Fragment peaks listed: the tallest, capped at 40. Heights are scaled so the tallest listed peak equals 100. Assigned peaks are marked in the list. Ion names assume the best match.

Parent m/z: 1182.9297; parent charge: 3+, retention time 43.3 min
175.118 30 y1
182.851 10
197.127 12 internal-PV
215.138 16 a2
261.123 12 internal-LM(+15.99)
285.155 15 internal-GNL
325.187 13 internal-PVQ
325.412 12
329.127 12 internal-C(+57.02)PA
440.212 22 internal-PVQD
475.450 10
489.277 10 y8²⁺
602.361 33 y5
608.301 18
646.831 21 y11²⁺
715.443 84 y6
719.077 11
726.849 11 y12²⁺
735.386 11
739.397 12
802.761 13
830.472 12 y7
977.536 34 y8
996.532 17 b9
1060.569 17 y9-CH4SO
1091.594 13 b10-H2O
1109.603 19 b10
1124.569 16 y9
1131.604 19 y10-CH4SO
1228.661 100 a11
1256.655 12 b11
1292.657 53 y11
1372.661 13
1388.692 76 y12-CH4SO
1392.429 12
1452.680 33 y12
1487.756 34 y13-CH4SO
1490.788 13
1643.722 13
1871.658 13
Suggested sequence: ELKPVQDSVLM(+15.99)IENVGNLVC(+57.02)PAM(+15.99)FDLGELKR - fairly high, 90%
PTMs: oxidation on M11, carbamidomethylation on C20 and oxidation on M23 | Monoisotopic mass: 3545.7932 Da | Precursor mass error: -7.3 ppm | Intensity explained: 82% | Bond coverage: 11 of 30 | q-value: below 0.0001 | Protein's organism: Flavobacterium johnsoniae | Order taken from the database: E1-V9, I12-V19, P21-A22, G27-K30

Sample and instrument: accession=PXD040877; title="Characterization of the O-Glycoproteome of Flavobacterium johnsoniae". Organism: Flavobacterium johnsoniae UW101. Sample conditions: strain: UW101; material: soluble fraction; extract: SDS-PAGE gel bands, trypsin digest. The protease used was trypsin. Acquisition instrument: Orbitrap Fusion Lumos.